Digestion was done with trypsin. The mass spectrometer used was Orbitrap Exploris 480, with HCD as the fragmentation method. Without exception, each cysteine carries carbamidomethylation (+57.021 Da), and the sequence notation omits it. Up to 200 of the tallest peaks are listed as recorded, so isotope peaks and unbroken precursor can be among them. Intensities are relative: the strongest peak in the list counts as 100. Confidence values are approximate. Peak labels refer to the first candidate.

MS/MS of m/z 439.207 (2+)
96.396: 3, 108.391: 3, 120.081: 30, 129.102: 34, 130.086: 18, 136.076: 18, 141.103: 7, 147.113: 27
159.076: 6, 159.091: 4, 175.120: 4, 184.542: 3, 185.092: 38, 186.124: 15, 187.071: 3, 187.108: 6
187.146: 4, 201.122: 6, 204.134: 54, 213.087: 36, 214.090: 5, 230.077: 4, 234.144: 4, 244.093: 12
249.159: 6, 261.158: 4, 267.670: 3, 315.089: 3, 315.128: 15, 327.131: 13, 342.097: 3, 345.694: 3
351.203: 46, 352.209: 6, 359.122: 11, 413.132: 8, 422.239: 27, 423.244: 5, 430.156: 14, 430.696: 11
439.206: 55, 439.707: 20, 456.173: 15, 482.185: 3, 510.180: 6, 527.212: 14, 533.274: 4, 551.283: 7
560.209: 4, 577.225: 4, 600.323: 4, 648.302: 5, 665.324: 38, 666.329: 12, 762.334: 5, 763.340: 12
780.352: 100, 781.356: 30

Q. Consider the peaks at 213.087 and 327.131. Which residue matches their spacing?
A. That is a gap of 114.044, so it matches asparagine (N) (residue mass 114.043).

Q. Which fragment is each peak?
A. 147.113 (y1 +K); 204.134 (y2 +G); 351.203 (y3 +F); 422.239 (y4 +A); 551.283 (y5 +E); 665.324 (y6 +N); 780.352 (y7 +D); 213.087 (b2 +PD); 327.131 (b3 +N); 456.173 (b4 +E); 527.212 (b5 +A); 129.102 (y1-H2O); 130.086 (y1-NH3); 186.124 (y2-H2O); 187.108 (y2-NH3); 533.274 (y5-H2O); 648.302 (y6-NH3); 510.180 (b5-NH3); 185.092 (a2); 430.696 (precursor-NH3 2+); 439.206 (precursor 2+); 230.077 (int. DN); 244.093 (int. NE); 315.128 (int. NEA); 359.122 (int. DNE); 430.156 (int. DNEA); 120.081 (imm F); 214.090 (b2 13C); 352.209 (y3 13C); 423.244 (y4 13C); 439.707 (precursor 2+ 13C); 666.329 (y6 13C); 781.356 (y7 13C)

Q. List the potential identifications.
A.
1. PDNEAFGK (confident)